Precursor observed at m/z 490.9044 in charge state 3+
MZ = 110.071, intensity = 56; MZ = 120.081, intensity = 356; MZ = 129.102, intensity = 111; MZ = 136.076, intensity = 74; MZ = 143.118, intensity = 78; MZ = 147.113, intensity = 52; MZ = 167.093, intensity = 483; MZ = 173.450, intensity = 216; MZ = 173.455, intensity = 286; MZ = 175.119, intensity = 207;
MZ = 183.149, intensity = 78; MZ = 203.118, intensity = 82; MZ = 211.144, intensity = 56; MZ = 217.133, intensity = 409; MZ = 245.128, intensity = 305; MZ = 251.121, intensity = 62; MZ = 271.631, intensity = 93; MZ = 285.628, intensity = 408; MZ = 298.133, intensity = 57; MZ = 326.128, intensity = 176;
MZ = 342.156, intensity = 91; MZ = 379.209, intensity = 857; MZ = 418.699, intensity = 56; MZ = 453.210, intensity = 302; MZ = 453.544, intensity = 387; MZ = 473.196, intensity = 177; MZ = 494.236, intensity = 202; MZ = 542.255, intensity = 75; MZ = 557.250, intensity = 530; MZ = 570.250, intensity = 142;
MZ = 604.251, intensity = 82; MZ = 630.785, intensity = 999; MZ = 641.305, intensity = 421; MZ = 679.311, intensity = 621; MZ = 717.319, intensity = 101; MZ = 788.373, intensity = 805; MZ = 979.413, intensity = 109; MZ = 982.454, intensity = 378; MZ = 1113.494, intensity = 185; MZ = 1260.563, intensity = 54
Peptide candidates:
1. IPFMH[+57.0215]FFDGFR [high, 90%]
Modified residues: carbamidomethylation on H5; Share of listed intensity explained: 79%; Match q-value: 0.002; From protein: Pyruvate-ferredoxin/flavodoxin oxidoreductase (por, A0AA86AQI5); Location: 165-175; Species: Sulfurospirillum multivorans; Neutral mass: 1469.691 Da
Assigned peaks: 175.119 y1 +R; 379.209 y3 +GF; 494.236 y4 +D; 641.305 y5 +F; 788.373 y6 +F; 982.454 y7 +H[+57.0215]; 1113.494 y8 +M; 557.250 y8++; 1260.563 y9 +F; 630.785 y9++; 679.311 y10++ +P; 453.210 y10+++; 211.144 b2 +IP; 183.149 a2; 217.133 internal PF-CO; 245.128 internal PF; 298.133 internal MH[+57.0215]-CO; 326.128 internal MH[+57.0215]; 342.156 internal H[+57.0215]F; 473.196 internal FMH[+57.0215]; 570.250 internal PFMH[+57.0215]; 604.251 internal H[+57.0215]FFD; 717.319 internal PFMH[+57.0215]F; 110.071 imm H; 120.081 imm F; 453.544 y10+++ isotope

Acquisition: The study's record names Sulfurospirillum multivorans and Sulfurospirillum cavolei NBRC 109482. Experimental condition: material: cells; extract: crude extract, short SDS gel cleanup. The protease used was trypsin. Precursors were fragmented using HCD; instrument: Orbitrap Fusion.